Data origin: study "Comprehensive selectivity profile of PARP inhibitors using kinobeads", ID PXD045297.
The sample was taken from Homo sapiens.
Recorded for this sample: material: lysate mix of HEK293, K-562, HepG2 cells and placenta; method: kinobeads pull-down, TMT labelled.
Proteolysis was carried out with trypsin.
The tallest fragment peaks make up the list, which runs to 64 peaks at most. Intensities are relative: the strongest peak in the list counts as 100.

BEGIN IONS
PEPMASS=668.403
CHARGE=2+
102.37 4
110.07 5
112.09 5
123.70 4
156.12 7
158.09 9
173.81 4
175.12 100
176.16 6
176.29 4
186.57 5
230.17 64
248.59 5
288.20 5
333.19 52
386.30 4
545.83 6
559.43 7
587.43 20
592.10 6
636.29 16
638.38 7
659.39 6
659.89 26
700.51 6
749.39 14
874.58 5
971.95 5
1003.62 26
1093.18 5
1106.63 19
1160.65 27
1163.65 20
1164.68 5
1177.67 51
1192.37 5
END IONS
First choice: [TMT6plex]-K[TMT6plex]ISSESAR
Reliability: very strong
Modified residues: a TMT 6/10/11-plex tag on the N-terminus and a TMT 6/10/11-plex tag on K1 | Chemical formula: C51[13C]8H104N14[15N]2O18 | Order not shown by the fragments: none
Assigned peaks: 175.12 -> y1, 333.19 -> y3, 636.29 -> y6, 749.39 -> y7, 587.43 -> b1, 700.51 -> b2, 874.58 -> b4, 1003.62 -> b5, 545.83 -> b6²⁺, 158.09 -> y1-NH3, 559.43 -> a1, 659.39 -> precursor-H2O²⁺, 659.89 -> precursor-NH3²⁺, 112.09 -> immonium R-NH3, 230.17 -> intact tag